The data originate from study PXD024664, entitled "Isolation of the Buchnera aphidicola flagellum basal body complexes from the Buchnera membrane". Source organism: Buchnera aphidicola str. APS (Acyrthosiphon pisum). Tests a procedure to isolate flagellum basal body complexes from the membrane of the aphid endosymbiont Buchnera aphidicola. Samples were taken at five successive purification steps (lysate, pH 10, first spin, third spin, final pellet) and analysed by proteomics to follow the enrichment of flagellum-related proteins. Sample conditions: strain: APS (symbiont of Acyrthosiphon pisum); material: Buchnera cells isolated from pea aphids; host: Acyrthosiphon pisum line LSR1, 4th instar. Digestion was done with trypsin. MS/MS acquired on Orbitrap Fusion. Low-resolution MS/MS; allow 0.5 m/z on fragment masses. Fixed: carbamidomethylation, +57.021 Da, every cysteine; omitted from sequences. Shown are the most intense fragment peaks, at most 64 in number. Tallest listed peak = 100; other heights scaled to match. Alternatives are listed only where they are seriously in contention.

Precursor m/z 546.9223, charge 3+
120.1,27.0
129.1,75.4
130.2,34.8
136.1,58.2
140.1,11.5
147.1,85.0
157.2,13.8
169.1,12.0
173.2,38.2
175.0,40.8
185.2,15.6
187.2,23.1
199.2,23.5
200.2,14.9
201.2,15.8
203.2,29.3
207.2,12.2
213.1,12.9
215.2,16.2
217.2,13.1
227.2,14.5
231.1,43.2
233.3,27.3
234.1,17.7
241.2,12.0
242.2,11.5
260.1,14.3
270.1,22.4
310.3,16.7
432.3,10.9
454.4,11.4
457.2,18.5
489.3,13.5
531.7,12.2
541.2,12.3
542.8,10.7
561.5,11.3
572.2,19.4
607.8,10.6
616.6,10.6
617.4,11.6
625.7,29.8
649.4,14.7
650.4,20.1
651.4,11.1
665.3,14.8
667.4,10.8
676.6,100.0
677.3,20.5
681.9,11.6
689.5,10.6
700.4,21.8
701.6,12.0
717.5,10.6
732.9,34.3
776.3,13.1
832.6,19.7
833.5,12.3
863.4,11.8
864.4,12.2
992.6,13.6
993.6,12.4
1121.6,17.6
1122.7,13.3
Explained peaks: 310.3: y2 +YK, 457.2: y3 +F, 572.2: y4 +D, 700.4: y5 +K, 863.4: y6 +Y, 432.3: y6(2+), 992.6: y7 +E, 1121.6: y8 +E, 561.5: y8(2+), 625.7: y9(2+) +E, 676.6: y10(2+) +T, 732.9: y11(2+) +I, 175.0: b2 +SS, 665.3: b11(2+), 129.1: y1-H2O, 157.2: b2-H2O, 270.1: b3-H2O, 260.1: a3, 147.1: y1 or a2, 776.3: b7 or y12(2+), 541.2: precursor-H2O(3+), 120.1: immonium F, 136.1: immonium Y, 1122.7: y8 isotope
Proposed peptide: SSITEEEYKDFYK
Chance of being right: 99%
Modifications: none; Theoretical neutral mass: 1637.7461 Da; Precursor error: -0.6 ppm; Bonds covered: 10 of 12; Source protein: Chaperone protein HtpG (htpG, P57555); Residues: 239-251; Order taken from the database: Y12-K13